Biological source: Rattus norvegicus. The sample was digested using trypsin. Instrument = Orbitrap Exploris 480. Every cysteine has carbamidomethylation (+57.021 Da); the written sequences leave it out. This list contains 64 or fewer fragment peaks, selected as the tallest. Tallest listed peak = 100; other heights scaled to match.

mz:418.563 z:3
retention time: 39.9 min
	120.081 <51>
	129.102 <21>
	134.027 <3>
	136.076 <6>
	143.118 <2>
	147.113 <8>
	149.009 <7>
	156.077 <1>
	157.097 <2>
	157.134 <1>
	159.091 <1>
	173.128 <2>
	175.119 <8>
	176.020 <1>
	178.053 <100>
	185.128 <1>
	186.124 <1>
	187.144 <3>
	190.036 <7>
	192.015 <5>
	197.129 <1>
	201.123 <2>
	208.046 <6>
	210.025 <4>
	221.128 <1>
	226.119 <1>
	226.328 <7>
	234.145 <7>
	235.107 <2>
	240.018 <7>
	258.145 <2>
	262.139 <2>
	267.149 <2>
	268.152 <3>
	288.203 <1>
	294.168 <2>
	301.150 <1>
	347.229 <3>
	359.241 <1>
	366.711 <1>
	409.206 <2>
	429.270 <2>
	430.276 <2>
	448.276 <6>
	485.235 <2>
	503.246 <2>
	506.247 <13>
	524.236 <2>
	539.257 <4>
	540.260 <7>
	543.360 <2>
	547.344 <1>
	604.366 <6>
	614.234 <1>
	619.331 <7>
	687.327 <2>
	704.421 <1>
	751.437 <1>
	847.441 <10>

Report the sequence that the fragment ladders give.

A neutral mass of 1252.667 Da follows from the precursor at m/z 418.563 with charge 3+.

In the y series, reading runs from the C-terminus and begins at water plus a proton (19.018):
y1 147.113: +128.095 = K
y2 234.145: +87.032 = S
y3 347.229: +113.084 = L/I
y4 448.276: +101.047 = T
y5 547.344: +99.068 = V
y6 604.366: +57.022 = G
y7 751.437: +147.071 = F
Between the last y ion and the whole peptide (MH+): 502.24 = residues not identified by this step

b series | from N-terminus | start H+ (1.007):
b2 186.124: +185.117 = a gap that may be G + K (this step gives no order)
b3 301.150: +115.026 = D
b5 503.246: +202.096 = a gap that may be A + M, or T + T (this step gives no order)

Reading, N- to C-terminus: [185.117 Da]D[202.096 Da]FGVTLSK (unresolved stretches are given as masses). Each L may be isoleucine.

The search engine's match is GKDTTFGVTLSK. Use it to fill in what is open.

185.117: GK, 185.116 by calculation
202.096: TT, 202.095 by calculation
Calculated mass 1252.666 Da; observed 1252.667 Da.

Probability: 0.99
Peak annotations: immonium F (120.081); y1-H2O+ (129.102); y1+ (147.113); y2+ (234.145); y4+ (448.276); y6+ (604.366); y3+ (347.229); internal-GVT (258.145); b5-H2O+ (485.235); b5+ (503.246); b2+ (186.124); b3+ (301.150); y7+ (751.437); y5+ (547.344)
Probably mixed in: HRPDLIDFDK, 3+, precursor 419.22. Ions: y2+ (262.139); b2+ (294.168); y3+ (409.206); b4+ (506.247); y4+ (524.236); b5+ (619.331); b7+ (847.441)